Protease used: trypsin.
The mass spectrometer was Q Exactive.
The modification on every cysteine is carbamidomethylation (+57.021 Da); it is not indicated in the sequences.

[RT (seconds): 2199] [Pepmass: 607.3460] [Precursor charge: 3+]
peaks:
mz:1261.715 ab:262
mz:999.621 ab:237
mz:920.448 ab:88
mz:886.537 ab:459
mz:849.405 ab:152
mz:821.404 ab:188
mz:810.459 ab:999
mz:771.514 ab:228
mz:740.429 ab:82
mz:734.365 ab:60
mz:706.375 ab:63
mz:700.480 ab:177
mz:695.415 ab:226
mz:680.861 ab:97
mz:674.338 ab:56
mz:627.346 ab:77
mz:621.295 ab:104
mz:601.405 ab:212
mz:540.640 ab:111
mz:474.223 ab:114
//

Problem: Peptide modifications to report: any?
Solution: No reportable modification.

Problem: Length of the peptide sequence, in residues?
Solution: 16 amino acid residues.

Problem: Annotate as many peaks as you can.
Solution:
- int TEKD, 474.223
- y14³⁺, 540.640
- y5, 601.405
- b6, 674.338
- y12²⁺, 695.415
- y6, 700.480
- y7, 771.514
- y14²⁺, 810.459
- b7, 821.404
- y8, 886.537
- y9, 999.621
- y11, 1261.715

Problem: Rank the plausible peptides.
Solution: TVTEKDFLDAVNKVIK [very high, 99%]